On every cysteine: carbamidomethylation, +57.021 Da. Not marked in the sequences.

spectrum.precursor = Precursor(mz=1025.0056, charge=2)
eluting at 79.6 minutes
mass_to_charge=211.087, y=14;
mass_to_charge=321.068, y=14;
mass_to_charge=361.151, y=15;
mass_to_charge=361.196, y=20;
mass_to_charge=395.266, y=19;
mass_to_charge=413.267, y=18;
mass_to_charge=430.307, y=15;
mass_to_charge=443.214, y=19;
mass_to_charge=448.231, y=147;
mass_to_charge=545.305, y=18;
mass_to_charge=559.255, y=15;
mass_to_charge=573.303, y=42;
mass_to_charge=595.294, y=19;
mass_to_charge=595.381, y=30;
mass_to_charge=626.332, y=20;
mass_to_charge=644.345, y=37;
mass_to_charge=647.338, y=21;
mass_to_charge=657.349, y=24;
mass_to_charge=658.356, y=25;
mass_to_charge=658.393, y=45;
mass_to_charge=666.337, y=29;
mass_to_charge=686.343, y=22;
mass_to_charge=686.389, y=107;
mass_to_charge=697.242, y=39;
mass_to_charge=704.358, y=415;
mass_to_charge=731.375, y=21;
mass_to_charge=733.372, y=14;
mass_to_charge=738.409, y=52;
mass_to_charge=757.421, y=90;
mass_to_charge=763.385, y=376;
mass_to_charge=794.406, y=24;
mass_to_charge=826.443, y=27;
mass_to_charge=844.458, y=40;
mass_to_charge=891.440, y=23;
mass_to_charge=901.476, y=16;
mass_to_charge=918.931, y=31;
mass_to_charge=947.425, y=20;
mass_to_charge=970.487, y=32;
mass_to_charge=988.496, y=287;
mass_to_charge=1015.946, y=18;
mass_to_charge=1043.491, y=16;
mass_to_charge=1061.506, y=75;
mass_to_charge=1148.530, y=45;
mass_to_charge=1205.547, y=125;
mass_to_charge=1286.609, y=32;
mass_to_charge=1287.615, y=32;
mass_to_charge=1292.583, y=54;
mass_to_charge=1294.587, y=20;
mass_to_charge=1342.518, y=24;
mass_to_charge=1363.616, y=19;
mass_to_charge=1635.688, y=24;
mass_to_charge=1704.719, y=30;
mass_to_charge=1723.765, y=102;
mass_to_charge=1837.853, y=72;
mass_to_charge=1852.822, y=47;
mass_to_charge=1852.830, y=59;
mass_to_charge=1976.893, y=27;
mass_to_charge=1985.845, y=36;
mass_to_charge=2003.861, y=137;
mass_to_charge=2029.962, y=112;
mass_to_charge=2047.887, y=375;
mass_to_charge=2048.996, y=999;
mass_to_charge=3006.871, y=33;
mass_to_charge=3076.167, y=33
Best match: LVLSCLASGCPQPAFSWR
Confidence: confident, 99%
Other possibilities: none
Formula: C91H141N25O25S2 | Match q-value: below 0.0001 | Observed mass: 2047.997 Da
Labelled peaks: 361.151: internal LSC, 361.196: y2, 395.266: b4-H2O, 448.231: y3, 573.303: b5, 595.294: y4, 658.393: a6, 666.337: y5, 686.389: b6, 757.421: b7, 763.385: y6, 826.443: b8-H2O, 844.458: b8, 891.440: y7, 901.476: b9, 918.931: y16++, 970.487: y8-H2O, 988.496: y8, 1043.491: b10-H2O, 1061.506: b10, 1148.530: y9, 1205.547: y10, 1286.609: b12, 1287.615: b12 iso1, 1292.583: y11, 1363.616: y12, 1723.765: y15, 2048.996: prec

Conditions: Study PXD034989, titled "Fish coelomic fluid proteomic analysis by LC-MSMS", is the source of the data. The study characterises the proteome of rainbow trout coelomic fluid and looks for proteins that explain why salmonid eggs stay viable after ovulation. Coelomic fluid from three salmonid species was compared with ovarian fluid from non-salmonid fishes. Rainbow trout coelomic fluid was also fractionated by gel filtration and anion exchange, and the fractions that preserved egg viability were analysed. The proteins were cleaved with trypsin. Analysis was carried out on timsTOF Pro.